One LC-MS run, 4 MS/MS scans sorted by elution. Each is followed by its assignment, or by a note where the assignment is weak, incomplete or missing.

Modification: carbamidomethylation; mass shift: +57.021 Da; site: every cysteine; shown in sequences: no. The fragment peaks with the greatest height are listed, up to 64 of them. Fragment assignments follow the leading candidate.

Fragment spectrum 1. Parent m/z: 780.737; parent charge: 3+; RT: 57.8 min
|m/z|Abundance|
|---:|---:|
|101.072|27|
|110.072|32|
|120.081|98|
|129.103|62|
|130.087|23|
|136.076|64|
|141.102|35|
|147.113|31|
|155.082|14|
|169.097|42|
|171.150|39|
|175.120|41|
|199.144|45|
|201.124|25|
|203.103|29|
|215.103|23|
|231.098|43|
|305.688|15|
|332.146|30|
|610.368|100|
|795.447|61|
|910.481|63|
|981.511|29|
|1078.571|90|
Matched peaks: 175.120 is y1 | 610.368 is y5 | 305.688 is y5++ | 795.447 is y7 | 910.481 is y8 | 981.511 is y9 | 1078.571 is y10 | 231.098 is b2 | 332.146 is b3 | 203.103 is a2 | 141.102 is int(PA-CO) | 169.097 is int(PA) | 215.103 is int(VD) | 101.072 is immonium Q | 120.081 is immonium F
Sequence: TETITGFQVDAVPAN[Deamidated]GQPPIQR
Match probability: 90%
Order taken from the database: T1-E2, I4-V12, G16-Q17, P18-Q21

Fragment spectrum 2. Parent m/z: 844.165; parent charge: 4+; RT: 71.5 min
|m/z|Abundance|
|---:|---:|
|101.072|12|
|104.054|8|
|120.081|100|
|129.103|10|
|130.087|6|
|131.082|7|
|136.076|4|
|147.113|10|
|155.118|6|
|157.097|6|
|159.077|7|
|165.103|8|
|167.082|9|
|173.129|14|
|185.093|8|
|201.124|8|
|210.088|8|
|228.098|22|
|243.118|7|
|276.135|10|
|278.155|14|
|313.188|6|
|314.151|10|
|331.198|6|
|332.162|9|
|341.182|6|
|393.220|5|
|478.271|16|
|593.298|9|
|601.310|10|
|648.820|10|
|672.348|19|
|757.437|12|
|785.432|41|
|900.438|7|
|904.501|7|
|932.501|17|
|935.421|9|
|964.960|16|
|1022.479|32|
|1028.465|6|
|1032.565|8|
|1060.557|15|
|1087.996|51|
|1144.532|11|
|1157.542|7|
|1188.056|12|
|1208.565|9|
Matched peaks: 147.113 is y1 | 278.155 is y2 | 478.271 is y4 | 593.298 is y5 | 1208.565 is y10 | 935.421 is y17++ | 1157.542 is y21++ | 601.310 is b5 | 672.348 is b6 | 785.432 is b7 | 393.220 is b7++ | 932.501 is b8 | 1060.557 is b9 | 129.103 is y1-H2O | 130.087 is y1-NH3 | 757.437 is a7 | 904.501 is a8 | 1032.565 is a9 | 157.097 is int(PS-CO) | 167.082 is int(PS-H2O) | 173.129 is int(SI-CO) | 185.093 is int(PS) | 201.124 is int(SI) | 276.135 is int(FQ) | 314.151 is int(PSF-H2O) | 332.162 is int(PSF) | 101.072 is immonium Q | 104.054 is immonium M | 120.081 is immonium F
Sequence: FRAPEALFQPSFLGMESSGIHETTFN[Deamidated]SIMK
Match probability: 90%
Order taken from the database: F1-E5, P10-L13, G14-I20, H21-F25, S27-I28

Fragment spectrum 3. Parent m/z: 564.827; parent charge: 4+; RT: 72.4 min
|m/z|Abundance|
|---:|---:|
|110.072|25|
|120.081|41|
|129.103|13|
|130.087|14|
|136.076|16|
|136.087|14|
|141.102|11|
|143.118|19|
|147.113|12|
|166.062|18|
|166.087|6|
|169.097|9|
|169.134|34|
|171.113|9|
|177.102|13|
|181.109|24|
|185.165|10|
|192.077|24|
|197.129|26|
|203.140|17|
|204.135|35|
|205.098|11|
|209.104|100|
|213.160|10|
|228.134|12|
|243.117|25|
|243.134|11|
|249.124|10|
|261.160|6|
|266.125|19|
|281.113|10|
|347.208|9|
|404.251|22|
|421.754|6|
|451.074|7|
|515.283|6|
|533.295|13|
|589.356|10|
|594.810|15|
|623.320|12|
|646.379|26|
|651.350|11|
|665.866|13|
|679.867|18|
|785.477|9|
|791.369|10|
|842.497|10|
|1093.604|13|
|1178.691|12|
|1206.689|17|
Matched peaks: none made
Sequence: unknown

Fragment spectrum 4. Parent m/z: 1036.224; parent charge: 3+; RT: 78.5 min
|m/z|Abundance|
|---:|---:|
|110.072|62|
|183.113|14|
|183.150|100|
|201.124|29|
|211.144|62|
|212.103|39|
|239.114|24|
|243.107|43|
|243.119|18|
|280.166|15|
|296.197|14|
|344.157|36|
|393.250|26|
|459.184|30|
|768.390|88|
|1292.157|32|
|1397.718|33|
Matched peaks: 243.107 is y2 | 344.157 is y3 | 459.184 is y4 | 768.390 is y7 | 1292.157 is y23++ | 201.124 is b2 | 183.113 is b2-H2O | 296.197 is b3-H2O | 393.250 is b4-H2O | 183.150 is int(LP-CO) | 211.144 is int(LP) | 212.103 is int(PN) | 239.114 is int(TH) | 110.072 is immonium H
Sequence: ISLPLPNFSSLNLRETNLESLPLVDTHS
Match probability: 60%

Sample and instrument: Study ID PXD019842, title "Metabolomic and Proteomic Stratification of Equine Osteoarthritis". Organism of origin: Equus caballus. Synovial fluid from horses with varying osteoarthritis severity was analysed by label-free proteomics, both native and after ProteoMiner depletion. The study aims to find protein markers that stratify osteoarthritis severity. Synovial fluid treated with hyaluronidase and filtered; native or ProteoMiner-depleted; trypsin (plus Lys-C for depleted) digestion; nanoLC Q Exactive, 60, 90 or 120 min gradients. Sample conditions: material: synovial fluid; extract: ProteoMiner depleted. Enzyme used for proteolysis: trypsin. For these measurements the instrument was Q Exactive.